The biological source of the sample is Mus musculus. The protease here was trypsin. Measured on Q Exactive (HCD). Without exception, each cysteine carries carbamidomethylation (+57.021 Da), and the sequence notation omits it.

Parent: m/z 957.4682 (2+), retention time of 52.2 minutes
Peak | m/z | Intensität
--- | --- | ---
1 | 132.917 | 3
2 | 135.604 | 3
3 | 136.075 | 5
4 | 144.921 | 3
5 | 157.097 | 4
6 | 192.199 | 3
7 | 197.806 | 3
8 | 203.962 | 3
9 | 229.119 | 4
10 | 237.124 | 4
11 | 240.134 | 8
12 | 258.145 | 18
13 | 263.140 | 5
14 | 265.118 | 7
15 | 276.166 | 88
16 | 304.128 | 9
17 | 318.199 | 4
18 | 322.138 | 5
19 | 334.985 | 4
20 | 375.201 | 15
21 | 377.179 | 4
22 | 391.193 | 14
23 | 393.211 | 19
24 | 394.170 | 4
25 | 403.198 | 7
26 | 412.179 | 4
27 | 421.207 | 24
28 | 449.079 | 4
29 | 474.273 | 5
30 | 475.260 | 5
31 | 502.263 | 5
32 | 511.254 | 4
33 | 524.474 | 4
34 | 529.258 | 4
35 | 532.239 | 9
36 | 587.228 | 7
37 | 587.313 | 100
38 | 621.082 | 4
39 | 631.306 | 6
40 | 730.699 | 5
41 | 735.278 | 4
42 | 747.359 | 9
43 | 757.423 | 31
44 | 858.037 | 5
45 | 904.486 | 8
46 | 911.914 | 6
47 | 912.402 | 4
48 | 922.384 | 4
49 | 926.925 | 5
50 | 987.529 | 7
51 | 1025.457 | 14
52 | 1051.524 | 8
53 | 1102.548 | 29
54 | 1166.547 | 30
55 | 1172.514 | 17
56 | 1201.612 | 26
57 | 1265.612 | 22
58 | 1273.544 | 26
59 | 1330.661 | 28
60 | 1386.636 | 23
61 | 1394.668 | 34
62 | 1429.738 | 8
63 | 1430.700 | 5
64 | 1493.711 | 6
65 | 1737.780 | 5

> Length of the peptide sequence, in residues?
A total of 17 residues.

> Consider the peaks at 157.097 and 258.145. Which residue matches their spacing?
Measured gap 101.048 versus residue mass 101.048: a match to threonine (T).

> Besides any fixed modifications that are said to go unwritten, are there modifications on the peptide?
Yes. What should be reported: oxidation on M9.

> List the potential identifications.
* VGTYVEVDM(ox)FGLPVDTR (99%)

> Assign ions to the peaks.
276.17 y2+ | 391.19 y3+ | 587.31 y5+ | 757.42 y7+ | 904.49 y8+ | 1051.52 y9+ | 1166.55 y10+ | 1265.61 y11+ | 1394.67 y12+ | 747.36 y13++ | 157.10 b2+ | 258.15 b3+ | 421.21 b4+ | 987.53 y9-CH4SO+ | 1102.55 y10-CH4SO+ | 1201.61 y11-CH4SO+ | 1330.66 y12-CH4SO+ | 1429.74 y13-CH4SO+ | 240.13 b3-H2O+ | 403.20 b4-H2O+ | 502.26 b5-H2O+ | 631.31 b6-H2O+ | 393.21 a4+ | 229.12 internal VE | 237.12 internal TY-CO | 263.14 internal YV | 265.12 internal TY | 304.13 internal GTY-H2O | 322.14 internal GTY | 136.08 Y immonium